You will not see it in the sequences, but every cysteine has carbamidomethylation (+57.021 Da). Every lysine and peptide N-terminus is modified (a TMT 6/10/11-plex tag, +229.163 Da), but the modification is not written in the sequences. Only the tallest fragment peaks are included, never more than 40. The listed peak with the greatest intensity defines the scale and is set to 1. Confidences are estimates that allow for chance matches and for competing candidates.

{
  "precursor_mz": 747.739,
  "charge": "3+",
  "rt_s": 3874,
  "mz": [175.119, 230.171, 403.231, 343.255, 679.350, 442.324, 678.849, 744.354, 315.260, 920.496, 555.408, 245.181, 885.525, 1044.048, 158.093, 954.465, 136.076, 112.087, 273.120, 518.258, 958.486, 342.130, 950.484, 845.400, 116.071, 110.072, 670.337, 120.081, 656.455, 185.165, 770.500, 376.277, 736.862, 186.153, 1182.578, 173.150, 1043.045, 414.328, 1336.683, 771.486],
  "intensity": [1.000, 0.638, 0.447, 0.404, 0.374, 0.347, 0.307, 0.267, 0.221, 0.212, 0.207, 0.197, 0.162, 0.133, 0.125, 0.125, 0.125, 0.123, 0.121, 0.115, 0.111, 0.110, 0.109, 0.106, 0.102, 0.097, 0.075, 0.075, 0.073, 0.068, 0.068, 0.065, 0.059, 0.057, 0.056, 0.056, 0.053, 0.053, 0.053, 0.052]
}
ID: IVITNDQNRLTPEDIDR - almost certain
Share of listed intensity explained: 76%
Neutral mass: 2240.195 Da
Order taken from the database: Q7-R9, P12-E13, I15-D16
Matched peaks:
- imm. R-NH3, 112.087
- y1-NH3, 158.093
- y1, 175.119
- whole tag, 230.171
- y2-NH3, 273.120
- a1, 315.260
- int PED, 342.130
- b1, 343.255
- y3, 403.231
- a2, 414.328
- b2, 442.324
- y4, 518.258
- b3, 555.408
- b4, 656.455
- y11-NH3++, 670.337
- y11++, 678.849
- y11++ isotope, 679.350
- y6, 744.354
- b5, 770.500
- y7, 845.400
- b6, 885.525
- y8, 958.486

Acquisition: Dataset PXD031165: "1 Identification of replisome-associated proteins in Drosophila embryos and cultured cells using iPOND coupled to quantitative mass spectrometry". Organism: Drosophila melanogaster. Conditions of this sample: extract: iPOND streptavidin pull-down of EdU-labelled nascent chromatin; multiplexed conditions: EdU pulse and thymidine chase replicates. The peptides come from proteins digested with trypsin. Ion dissociation was performed by HCD.